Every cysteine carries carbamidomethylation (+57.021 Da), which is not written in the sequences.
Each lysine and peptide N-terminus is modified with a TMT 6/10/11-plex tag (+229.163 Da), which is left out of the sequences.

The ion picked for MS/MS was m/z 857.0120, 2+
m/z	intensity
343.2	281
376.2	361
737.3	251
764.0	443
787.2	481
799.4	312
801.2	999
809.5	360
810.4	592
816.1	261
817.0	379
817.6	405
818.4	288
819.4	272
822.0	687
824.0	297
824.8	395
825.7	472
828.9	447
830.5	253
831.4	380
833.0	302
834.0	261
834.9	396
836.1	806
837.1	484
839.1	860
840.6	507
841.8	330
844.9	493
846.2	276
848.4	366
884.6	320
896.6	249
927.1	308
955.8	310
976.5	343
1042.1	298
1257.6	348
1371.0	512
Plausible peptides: {"IIGGGMAFTFLK": "fair, 80%", "something unlisted": "speculative, 20%"}
Observed mass: 1712.009 Da
Labelled peaks: 376.2 -> y1; 737.3 -> y4; 884.6 -> y5; 1257.6 -> y10; 1371.0 -> y11; 343.2 -> b1; 976.5 -> b8; 848.4 -> precursor-H2O 2+

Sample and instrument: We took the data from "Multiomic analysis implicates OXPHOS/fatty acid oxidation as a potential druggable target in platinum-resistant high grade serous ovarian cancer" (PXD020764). The sample was taken from Homo sapiens. Experimental condition: material: cells; health: high grade serous ovarian cancer; extract: acetyl-lysine peptide enrichment (acetylome); multiplexed conditions: cell line pairs (platinum-sensitive and resistant), carboplatin 8 h, 24 h or vehicle, plus bridge channel. Protease for the digest: trypsin. Which instrument and fragmentation? Orbitrap Fusion and CID. Expect fragment mass errors of up to 0.5 m/z.